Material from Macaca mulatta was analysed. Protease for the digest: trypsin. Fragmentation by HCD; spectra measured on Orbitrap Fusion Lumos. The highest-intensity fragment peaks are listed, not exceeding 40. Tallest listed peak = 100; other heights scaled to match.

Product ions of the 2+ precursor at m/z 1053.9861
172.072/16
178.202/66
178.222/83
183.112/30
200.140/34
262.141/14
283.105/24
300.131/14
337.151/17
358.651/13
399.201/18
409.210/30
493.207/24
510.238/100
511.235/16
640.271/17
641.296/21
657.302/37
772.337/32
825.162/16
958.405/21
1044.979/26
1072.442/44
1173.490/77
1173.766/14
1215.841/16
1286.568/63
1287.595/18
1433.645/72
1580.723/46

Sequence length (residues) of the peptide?
Number of residues: 18.

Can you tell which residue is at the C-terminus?
K (lysine).

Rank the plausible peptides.
QVGNQFFLTNGEMMTFDK
Certainty: 99%
Other candidates: none in contention

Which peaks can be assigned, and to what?
262.141 y2 | 409.210 y3 | 641.296 y5 | 772.337 y6 | 958.405 y8 | 1072.442 y9 | 1173.490 y10 | 1286.568 y11 | 1433.645 y12 | 1580.723 y13 | 399.201 b4 | 510.238 b5-NH3 | 657.302 b6-NH3 | 200.140 a2 | 1044.979 p-H2O++ | 172.072 internal GN | 300.131 internal GNQ

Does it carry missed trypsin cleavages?
Zero missed sites.